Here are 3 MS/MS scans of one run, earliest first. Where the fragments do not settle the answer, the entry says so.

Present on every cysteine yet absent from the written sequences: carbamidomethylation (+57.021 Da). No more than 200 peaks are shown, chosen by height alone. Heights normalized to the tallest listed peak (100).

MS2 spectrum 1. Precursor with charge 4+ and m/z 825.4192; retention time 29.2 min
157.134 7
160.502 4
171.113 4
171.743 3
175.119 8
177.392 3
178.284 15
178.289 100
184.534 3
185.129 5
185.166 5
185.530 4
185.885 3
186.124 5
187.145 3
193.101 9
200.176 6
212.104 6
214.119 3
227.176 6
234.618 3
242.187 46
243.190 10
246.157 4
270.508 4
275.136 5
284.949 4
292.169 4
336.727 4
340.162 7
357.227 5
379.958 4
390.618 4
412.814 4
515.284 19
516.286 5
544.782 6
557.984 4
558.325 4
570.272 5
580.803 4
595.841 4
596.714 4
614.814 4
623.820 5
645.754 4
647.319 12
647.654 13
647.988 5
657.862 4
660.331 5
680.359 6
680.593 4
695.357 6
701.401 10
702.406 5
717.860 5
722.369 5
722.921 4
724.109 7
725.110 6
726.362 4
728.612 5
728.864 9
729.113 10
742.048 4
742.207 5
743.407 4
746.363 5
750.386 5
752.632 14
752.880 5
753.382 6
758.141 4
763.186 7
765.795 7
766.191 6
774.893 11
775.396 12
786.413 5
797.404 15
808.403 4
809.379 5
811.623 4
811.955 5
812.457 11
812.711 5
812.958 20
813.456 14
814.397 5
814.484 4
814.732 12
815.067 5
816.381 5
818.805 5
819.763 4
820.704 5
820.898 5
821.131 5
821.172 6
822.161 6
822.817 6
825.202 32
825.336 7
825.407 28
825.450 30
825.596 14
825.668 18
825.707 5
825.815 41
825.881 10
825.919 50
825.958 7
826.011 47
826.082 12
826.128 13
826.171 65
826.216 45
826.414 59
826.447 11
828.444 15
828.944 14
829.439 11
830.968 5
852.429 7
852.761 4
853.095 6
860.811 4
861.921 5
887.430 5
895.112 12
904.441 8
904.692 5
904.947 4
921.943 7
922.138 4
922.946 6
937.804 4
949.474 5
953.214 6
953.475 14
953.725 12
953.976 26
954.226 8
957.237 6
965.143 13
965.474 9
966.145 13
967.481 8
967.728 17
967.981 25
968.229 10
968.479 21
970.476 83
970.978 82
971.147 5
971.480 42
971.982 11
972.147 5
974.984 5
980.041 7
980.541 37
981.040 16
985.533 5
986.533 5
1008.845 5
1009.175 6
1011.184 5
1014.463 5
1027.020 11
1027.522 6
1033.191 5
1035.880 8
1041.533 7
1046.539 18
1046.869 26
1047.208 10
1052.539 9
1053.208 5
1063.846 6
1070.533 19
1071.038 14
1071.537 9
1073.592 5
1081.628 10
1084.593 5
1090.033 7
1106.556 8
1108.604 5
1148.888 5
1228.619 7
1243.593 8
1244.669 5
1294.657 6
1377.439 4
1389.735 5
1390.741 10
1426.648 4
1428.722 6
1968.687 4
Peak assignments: 970.476 (y18++) | 970.978 (y18++ 13C) | 971.480 (y18++ 13C2) | 1070.533 (y20++) | 1071.038 (y20++ 13C) | 647.654 (y18+++ 13C) | 647.319 (y18+++) | 1027.020 (y19++) | 971.982 (y18++ 13C3) | 701.401 (b7) | 1071.537 (y20++ 13C2) | 1228.619 (b12-H2O) | 921.943 (y17++) | 1428.722 (y13) | 544.782 (b10++) | 680.359 (b13++) | 1027.522 (y19++ 13C) | 647.988 (y18+++ 13C2) | 702.406 (b7 13C) | 623.820 (b12++) | 814.484 (b8) | 614.814 (b12-H2O++)
Candidate sequences:
1. AGKPYLALNCASIPEDAVESELFGHAPEGKK: tentative

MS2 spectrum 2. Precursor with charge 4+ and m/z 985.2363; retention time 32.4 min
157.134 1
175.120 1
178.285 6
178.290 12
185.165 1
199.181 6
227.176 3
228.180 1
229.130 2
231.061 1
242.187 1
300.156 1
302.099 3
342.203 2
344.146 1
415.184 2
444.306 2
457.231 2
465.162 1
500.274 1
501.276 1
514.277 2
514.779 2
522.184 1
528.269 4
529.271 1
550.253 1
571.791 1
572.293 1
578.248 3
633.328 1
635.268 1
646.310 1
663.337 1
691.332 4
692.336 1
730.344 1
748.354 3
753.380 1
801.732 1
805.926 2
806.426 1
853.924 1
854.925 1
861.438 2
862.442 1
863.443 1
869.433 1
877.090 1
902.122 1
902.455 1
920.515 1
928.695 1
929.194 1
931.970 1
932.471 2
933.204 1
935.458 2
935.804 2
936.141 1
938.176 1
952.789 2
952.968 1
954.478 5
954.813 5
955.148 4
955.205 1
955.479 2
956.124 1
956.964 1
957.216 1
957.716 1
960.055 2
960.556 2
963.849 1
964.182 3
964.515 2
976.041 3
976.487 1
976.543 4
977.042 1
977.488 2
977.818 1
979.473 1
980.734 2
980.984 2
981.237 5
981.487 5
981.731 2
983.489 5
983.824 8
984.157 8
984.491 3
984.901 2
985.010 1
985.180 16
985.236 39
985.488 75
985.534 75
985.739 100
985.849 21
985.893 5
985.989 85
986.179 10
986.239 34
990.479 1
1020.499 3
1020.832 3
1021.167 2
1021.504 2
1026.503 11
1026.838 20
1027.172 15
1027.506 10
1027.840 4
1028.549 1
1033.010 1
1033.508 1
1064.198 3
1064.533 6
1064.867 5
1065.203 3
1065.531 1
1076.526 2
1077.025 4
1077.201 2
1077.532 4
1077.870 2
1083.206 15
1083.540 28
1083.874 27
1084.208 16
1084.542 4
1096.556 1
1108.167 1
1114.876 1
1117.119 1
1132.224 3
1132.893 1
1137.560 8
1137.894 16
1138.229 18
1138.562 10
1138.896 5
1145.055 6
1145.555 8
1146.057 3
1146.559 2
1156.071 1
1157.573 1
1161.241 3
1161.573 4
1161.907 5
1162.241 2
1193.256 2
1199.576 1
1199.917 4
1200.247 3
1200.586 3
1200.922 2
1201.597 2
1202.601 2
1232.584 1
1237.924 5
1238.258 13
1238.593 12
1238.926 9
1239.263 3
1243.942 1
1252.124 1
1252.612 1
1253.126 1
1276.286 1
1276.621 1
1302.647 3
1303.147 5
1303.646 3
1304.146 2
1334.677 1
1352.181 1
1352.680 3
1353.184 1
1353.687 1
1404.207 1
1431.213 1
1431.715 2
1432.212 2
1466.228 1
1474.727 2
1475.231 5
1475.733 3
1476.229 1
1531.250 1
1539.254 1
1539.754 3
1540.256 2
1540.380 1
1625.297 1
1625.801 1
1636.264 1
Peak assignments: 985.739 (p++++ 13C2) | 985.989 (p++++ 13C3) | 985.488 (p++++ 13C) | 985.236 (p++++) | 1083.540 (y29+++ 13C) | 1083.874 (y29+++ 13C2) | 1026.838 (y27+++ 13C) | 1138.229 (y30+++ 13C2) | 1084.208 (y29+++ 13C3) | 1137.894 (y30+++ 13C) | 1027.172 (y27+++ 13C2) | 1083.206 (y29+++) | 1238.258 (y33+++ 13C) | 1238.593 (y33+++ 13C2) | 1026.503 (y27+++) | 1138.562 (y30+++ 13C3) | 1027.506 (y27+++ 13C3) | 1238.926 (y33+++ 13C3) | 1137.560 (y30+++) | 984.157 (y26+++ 13C2) | 1145.555 (y19++ 13C) | 983.824 (y26+++ 13C) | 1064.533 (y28+++ 13C) | 1145.055 (y19++) | 199.181 (a2) | 1237.924 (y33+++) | 981.237 (p-NH3++++ 13C) | 1064.867 (y28+++ 13C2) | 954.813 (y25+++ 13C) | 954.478 (y25+++) | 983.489 (y26+++) | 1161.907 (y31+++ 13C2) | 981.487 (p-NH3++++ 13C2) | 1303.147 (y22++ 13C) | 1475.231 (y26++ 13C) | 955.148 (y25+++ 13C2) | 1199.917 (y32+++ 13C) | 1161.573 (y31+++ 13C) | 691.332 (b6) | 528.269 (b5) | 1077.025 (y18++ 13C) | 1077.532 (y18++ 13C2) | 1539.754 (y27++ 13C) | 984.491 (y26+++ 13C3) | 1352.680 (y23++ 13C) | 1200.586 (y32+++ 13C3) | 227.176 (b2) | 1065.203 (y28+++ 13C3) | 1302.647 (y22++) | 1200.247 (y32+++ 13C2) | 1161.241 (y31+++) | 1064.198 (y28+++) | 1303.646 (y22++ 13C2) | 1475.733 (y26++ 13C2) | 302.099 (internal DDA) | 1146.057 (y19++ 13C2) | 748.354 (b7) | 514.277 (y8++) | 415.184 (internal LDDA) | 1540.256 (y27++ 13C2) | 805.926 (y13++) | 1146.559 (y19++ 13C3) | 861.438 (b8) | 1474.727 (y26++) | 1431.715 (y25++ 13C) | 1076.526 (y18++) | 1162.241 (y31+++ 13C3) | 932.471 (y15++ 13C) | 514.779 (y8++ 13C) | 980.734 (p-H2O++++) | 1432.212 (y25++ 13C2) | 980.984 (p-NH3++++) | 1304.146 (y22++ 13C3) | 342.203 (b3) | 444.306 (y3) | 981.731 (p-NH3++++ 13C3) | 457.231 (b4) | 955.479 (y25+++ 13C3) | 1431.213 (y25++) | 175.120 (y1) | 957.216 (y34++++ 13C) | 1033.010 (y17++) | 1252.124 (y21++) | 1539.254 (y27++) | 1476.229 (y26++ 13C3) | 806.426 (y13++ 13C) | 1352.181 (y23++) | 931.970 (y15++) | 465.162 (internal DDAY) | 300.156 (internal GIE) | 1353.184 (y23++ 13C2) | 500.274 (a5) | 928.695 (y33++++) | 990.479 (b9) | 1199.576 (y32+++) | 863.443 (y14++) | 571.791 (y9++) | 692.336 (b6 13C) | 862.442 (b8 13C) | 663.337 (a6) | 344.146 (internal LDD) | 529.271 (b5 13C) | 1353.687 (y23++ 13C3) | 1033.508 (y17++ 13C) | 956.964 (y34++++) | 730.344 (b7-H2O) | 1466.228 (y26-NH3++) | 228.180 (b2 13C) | 231.061 (internal DD) | 572.293 (y9++ 13C) | 501.276 (a5 13C)
Candidate sequences:
1. LLDDAYGIESGTVTTIHSAMHDQQVIDAYHPDLRR: firm

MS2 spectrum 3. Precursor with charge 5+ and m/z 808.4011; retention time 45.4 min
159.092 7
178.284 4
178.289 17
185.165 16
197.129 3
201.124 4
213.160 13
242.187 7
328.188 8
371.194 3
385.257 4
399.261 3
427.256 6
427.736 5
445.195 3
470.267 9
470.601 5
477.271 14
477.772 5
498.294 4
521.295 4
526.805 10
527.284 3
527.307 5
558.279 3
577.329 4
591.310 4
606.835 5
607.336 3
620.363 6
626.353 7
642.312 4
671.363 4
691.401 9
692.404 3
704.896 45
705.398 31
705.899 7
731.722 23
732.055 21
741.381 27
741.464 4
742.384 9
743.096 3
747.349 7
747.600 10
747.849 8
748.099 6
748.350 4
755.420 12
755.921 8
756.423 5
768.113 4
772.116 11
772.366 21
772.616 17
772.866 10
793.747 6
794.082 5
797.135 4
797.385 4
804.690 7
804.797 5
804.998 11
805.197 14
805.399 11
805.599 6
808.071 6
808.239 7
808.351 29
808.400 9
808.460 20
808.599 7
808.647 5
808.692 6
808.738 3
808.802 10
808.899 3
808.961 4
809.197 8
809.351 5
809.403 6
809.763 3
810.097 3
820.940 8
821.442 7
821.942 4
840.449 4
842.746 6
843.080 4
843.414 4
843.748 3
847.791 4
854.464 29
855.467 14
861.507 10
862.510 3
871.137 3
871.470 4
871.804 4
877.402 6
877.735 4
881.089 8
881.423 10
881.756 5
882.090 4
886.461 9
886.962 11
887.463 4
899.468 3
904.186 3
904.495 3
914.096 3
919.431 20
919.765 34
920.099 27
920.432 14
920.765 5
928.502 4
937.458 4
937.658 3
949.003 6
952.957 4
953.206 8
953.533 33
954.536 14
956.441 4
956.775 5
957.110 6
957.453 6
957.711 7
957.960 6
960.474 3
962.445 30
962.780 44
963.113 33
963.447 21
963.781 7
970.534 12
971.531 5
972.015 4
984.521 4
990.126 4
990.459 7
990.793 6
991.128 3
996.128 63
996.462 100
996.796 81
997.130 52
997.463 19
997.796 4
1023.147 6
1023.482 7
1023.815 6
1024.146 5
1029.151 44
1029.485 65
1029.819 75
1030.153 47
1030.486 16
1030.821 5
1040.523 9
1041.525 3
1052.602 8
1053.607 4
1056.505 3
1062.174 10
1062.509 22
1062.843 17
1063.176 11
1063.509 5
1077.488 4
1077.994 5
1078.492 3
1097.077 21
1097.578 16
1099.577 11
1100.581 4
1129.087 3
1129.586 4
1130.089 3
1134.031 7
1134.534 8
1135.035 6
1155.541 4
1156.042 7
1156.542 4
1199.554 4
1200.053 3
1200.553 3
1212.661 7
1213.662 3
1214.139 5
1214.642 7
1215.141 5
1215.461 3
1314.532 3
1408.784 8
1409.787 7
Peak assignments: 996.462 (y27+++ 13C) | 996.796 (y27+++ 13C2) | 1029.819 (y28+++ 13C2) | 1029.485 (y28+++ 13C) | 996.128 (y27+++) | 997.130 (y27+++ 13C3) | 1030.153 (y28+++ 13C3) | 704.896 (y13++) | 962.780 (y26+++ 13C) | 1029.151 (y28+++) | 919.765 (y25+++ 13C) | 963.113 (y26+++ 13C2) | 953.533 (b9) | 705.398 (y13++ 13C) | 962.445 (y26+++) | 854.464 (b8) | 741.381 (b7) | 920.099 (y25+++ 13C2) | 1062.509 (y29+++ 13C) | 963.447 (y26+++ 13C3) | 919.431 (y25+++) | 1062.843 (y29+++ 13C2) | 185.165 (a2) | 855.467 (b8 13C) | 920.432 (y25+++ 13C3) | 954.536 (b9 13C) | 805.197 (p-NH3^5 13C) | 213.160 (b2) | 755.420 (y14++) | 970.534 (y9) | 1063.176 (y29+++ 13C3) | 804.998 (p-NH3^5) | 886.962 (y16++ 13C) | 1099.577 (y10) | 805.399 (p-NH3^5 13C2) | 1062.174 (y29+++) | 881.423 (y24+++ 13C) | 470.267 (y13+++) | 808.400 (p^5) | 742.384 (b7 13C) | 886.461 (y16++) | 755.921 (y14++ 13C) | 881.089 (y24+++) | 1408.784 (y13) | 1134.534 (b21++ 13C) | 328.188 (b3) | 1052.602 (b10) | 820.940 (y15++) | 821.442 (y15++ 13C) | 626.353 (b6) | 808.599 (p^5 13C) | 1212.661 (y11) | 705.899 (y13++ 13C2) | 1134.031 (b21++) | 1409.787 (y13 13C) | 842.746 (y23+++) | 427.256 (b4) | 805.599 (p-NH3^5 13C3) | 1135.035 (b21++ 13C2) | 606.835 (y11++) | 470.601 (y13+++ 13C) | 804.797 (p-H2O^5) | 971.531 (y9 13C) | 756.423 (y14++ 13C2) | 1077.994 (b20++ 13C) | 881.756 (y24+++ 13C2) | 201.124 (internal VT) | 498.294 (b5) | 1077.488 (b20++) | 385.257 (y3) | 843.080 (y23+++ 13C) | 1053.607 (b10 13C) | 591.310 (y16+++) | 843.414 (y23+++ 13C2) | 1199.554 (b22++) | 1100.581 (y10 13C) | 741.464 (y6) | 821.942 (y15++ 13C2) | 887.463 (y16++ 13C2) | 882.090 (y24+++ 13C3) | 1078.492 (b20++ 13C2) | 1213.662 (y11 13C) | 399.261 (a4) | 1200.053 (b22++ 13C) | 843.748 (y23+++ 13C3) | 445.195 (internal VTED) | 197.129 (internal PV) | 1200.553 (b22++ 13C2) | 607.336 (y11++ 13C)
Candidate sequences:
1. LVDVAQDLVVTEDDCGTHEGIMMTPVIEGGDVKEPLR: firm

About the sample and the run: Sample from Escherichia coli. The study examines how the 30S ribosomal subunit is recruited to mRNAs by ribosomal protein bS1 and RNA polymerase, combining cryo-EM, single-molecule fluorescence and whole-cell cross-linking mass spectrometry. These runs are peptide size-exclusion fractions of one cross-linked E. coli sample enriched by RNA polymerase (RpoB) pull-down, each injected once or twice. The sample: fraction: peptide SEC fraction 6. Digested with trypsin. The instrument was Orbitrap Fusion Lumos, and the fragmentation method was HCD.